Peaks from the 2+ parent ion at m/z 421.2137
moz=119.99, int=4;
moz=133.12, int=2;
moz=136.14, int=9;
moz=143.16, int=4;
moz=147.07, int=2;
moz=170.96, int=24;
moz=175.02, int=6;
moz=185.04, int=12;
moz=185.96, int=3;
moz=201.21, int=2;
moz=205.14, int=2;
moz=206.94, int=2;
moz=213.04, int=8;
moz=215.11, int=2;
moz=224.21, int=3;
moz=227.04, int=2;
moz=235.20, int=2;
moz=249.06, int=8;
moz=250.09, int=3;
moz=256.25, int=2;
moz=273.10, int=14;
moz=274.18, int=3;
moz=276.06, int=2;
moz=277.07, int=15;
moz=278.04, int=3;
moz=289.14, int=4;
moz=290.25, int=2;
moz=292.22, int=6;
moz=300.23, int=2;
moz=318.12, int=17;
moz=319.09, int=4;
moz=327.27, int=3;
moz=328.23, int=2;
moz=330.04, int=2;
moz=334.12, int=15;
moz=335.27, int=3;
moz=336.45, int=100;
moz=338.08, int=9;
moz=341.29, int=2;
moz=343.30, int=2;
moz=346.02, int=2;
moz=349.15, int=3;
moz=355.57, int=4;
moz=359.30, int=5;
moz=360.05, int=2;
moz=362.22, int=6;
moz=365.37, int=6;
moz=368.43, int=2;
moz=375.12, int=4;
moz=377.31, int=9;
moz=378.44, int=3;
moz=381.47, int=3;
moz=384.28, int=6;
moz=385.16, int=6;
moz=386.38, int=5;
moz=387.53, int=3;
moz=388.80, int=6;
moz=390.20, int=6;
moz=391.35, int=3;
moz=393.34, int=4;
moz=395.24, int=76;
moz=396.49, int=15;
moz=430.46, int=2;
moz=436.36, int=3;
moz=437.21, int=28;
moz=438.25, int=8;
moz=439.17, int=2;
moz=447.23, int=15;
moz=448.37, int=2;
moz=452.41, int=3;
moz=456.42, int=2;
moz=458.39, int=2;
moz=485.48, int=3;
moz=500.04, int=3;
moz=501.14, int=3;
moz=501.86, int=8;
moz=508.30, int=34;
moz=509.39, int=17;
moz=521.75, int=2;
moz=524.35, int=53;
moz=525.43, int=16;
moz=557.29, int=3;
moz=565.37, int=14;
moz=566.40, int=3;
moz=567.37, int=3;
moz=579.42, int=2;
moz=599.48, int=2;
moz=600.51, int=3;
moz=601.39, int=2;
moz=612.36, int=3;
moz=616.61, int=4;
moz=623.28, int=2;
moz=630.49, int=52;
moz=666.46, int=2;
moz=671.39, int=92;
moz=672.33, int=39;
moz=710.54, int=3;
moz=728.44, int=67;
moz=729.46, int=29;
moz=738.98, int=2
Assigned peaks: 175.02: y1 +R; 338.08: y2 +Y; 395.24: y3 +G; 524.35: y4 +E; 671.39: y5 +F; 336.45: y5²⁺; 728.44: y6 +G; 170.96: b2 +LG; 318.12: b3 +F; 447.23: b4 +E; 377.31: y3-H2O; 300.23: b3-H2O; 143.16: a2; 136.14: Y immonium; 378.44: y3-H2O+i; 448.37: b4+i; 525.43: y4+i; 672.33: y5+i; 729.46: y6+i
Candidate peptides:
#1 LGFEGYR	99%
Mods: none | Backbone bonds with an ion: 6 of 6 | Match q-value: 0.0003 | Neutral mass: 840.413 Da | Stretches of unproven order: none

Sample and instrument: The study covers Triticum aestivum and [Pennisetum] glaucum subsp. monodii. Recorded for this sample: extract: total protein, SDS-PAGE pre-fractionated, in-gel tryptic digest. Digestion was done with trypsin. Spectra were acquired by CID fragmentation; the instrument was LTQ Orbitrap Elite. Expect fragment mass errors of up to 0.5 m/z.